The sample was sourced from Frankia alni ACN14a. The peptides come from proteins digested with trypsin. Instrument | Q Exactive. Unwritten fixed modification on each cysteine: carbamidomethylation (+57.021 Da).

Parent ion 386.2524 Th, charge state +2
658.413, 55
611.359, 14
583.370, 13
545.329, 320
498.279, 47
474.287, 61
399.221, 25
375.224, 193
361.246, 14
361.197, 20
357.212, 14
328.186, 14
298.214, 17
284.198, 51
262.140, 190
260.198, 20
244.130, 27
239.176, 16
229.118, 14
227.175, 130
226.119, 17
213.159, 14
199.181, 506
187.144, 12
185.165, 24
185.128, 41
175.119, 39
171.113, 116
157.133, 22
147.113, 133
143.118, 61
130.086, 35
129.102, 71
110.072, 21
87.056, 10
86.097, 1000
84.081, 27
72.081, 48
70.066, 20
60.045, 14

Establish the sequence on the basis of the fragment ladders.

Taking the precursor at m/z 386.2524 with its charge of 2+, we get a neutral mass of 770.490 Da.

Reading the y ions from the C-terminus, with water plus a proton (19.018) as the start:
y1 147.113: +128.095 = K
y2 262.140: +115.027 = D
y3 375.224: +113.084 = L/I
y5 545.329: +170.105 = a gap that fits A + V, or G + L/I (order open)
y6 658.413: +113.084 = L/I
From the final y ion to the whole peptide (MH+): 113.08 = L/I

b ladder (N-terminus first), start = proton (1.007):
b2 227.175: +226.168 = perhaps L/I + L/I
b3 298.214: +71.039 = A

Across the two ladders, b 298.214 to the complement of y 375.224: 99.07 = V

The matching peptide is LLAVLDK; 770.490 Da is its calculated mass. The masses do not tell L from I, so that choice is not read from the ladders.

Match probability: 0.99
Peak labels: imm. V = 72.081 | imm. K-NH3 = 84.081 | imm. L/I = 86.097 | y1-H2O = 129.102 | y1-NH3 = 130.086 | int(AV-CO) = 143.118 | y1 = 147.113 | int(LA-CO) = 157.133 | int(AV) = 171.113 | int(LA) = 185.128 | int(VL-CO) = 185.165 | a2 = 199.181 | int(VL) = 213.159 | b2 = 227.175 | int(LD) = 229.118 | y2-H2O = 244.130 | y2 = 262.140 | int(LAV) = 284.198 | b3 = 298.214 | int(VLD) = 328.186 | y3-H2O = 357.212 | y3 = 375.224 | int(AVLD) = 399.221 | y5 = 545.329 | y6 = 658.413